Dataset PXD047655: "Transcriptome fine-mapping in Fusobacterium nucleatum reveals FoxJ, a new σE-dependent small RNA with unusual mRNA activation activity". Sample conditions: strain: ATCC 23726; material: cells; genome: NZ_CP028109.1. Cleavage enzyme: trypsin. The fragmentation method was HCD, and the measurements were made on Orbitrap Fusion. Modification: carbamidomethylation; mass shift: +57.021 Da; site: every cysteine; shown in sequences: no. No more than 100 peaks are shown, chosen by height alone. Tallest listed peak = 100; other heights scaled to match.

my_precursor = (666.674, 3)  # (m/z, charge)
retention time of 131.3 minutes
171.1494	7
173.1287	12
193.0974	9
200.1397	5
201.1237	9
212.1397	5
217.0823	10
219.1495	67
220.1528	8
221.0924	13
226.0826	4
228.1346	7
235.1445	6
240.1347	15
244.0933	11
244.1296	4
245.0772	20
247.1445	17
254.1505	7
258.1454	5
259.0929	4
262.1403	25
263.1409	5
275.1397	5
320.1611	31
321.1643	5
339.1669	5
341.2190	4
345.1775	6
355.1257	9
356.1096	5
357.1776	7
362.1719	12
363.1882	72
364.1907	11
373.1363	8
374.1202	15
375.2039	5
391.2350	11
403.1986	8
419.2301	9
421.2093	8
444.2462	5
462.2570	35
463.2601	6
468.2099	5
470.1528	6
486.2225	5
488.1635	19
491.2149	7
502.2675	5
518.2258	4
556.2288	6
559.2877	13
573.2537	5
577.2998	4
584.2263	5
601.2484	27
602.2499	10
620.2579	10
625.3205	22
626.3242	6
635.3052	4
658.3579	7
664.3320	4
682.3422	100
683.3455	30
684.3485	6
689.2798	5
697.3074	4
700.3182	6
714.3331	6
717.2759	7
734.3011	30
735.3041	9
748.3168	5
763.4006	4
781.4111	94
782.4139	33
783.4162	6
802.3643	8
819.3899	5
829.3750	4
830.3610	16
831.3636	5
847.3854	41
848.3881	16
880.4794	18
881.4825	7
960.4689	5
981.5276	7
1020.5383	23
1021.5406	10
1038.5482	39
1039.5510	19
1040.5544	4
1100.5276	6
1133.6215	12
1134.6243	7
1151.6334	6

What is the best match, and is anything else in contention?
FVDEENLLGTVVGYVTDK
Match confidence: near certain, 99%

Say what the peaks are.
173.1287 -> int. TV-CO; 193.0974 -> int. GY-CO; 200.1397 -> int. NL-CO; 201.1237 -> int. TV; 217.0823 -> int. TD; 219.1495 -> a2; 220.1528 -> a2 iso1; 221.0924 -> int. GY; 226.0826 -> int. EN-H2O; 228.1346 -> int. NL; 235.1445 -> int. YV-CO; 240.1347 -> int. GTV-H2O; 244.0933 -> int. EN; 244.1296 -> y2-H2O; 245.0772 -> int. DE; 247.1445 -> b2; 258.1454 -> int. GTV; 259.0929 -> int. EE; 262.1403 -> y2; 263.1409 -> int. YV; 320.1611 -> int. VGY; 321.1643 -> int. VGY iso1; 339.1669 -> int. ENL-H2O; 341.2190 -> int. NLL; 345.1775 -> y3-H2O; 355.1257 -> int. EEN-H2O; 356.1096 -> int. DEE-H2O; 357.1776 -> int. ENL; 362.1719 -> b3; 363.1882 -> y3; 364.1907 -> int. YVT; 373.1363 -> int. EEN; 374.1202 -> int. DEE; 419.2301 -> int. VVGY; 421.2093 -> int. GYVT; 444.2462 -> y4-H2O; 462.2570 -> y4; 463.2601 -> y4 iso1; 486.2225 -> int. EENL; 488.1635 -> int. DEEN; 491.2149 -> b4; 620.2579 -> b5; 625.3205 -> y5; 626.3242 -> y5 iso1; 664.3320 -> y6-H2O; 682.3422 -> y6; 683.3455 -> y6 iso1; 684.3485 -> y6 iso2; 717.2759 -> b6-NH3; 734.3011 -> b6; 735.3041 -> b6 iso1; 763.4006 -> y7-H2O; 781.4111 -> y7; 782.4139 -> y7 iso1; 783.4162 -> y7 iso2; 819.3899 -> a7; 829.3750 -> b7-H2O; 830.3610 -> b7-NH3; 831.3636 -> b7-NH3 iso1; 847.3854 -> b7; 848.3881 -> b7 iso1; 880.4794 -> y8; 881.4825 -> y8 iso1; 960.4689 -> b8; 981.5276 -> y9; 1020.5383 -> y10-H2O; 1021.5406 -> y10-H2O iso1; 1038.5482 -> y10; 1039.5510 -> y10 iso1; 1040.5544 -> y10 iso2; 1100.5276 -> b10-H2O; 1133.6215 -> y11-H2O; 1134.6243 -> y11-H2O iso1; 1151.6334 -> y11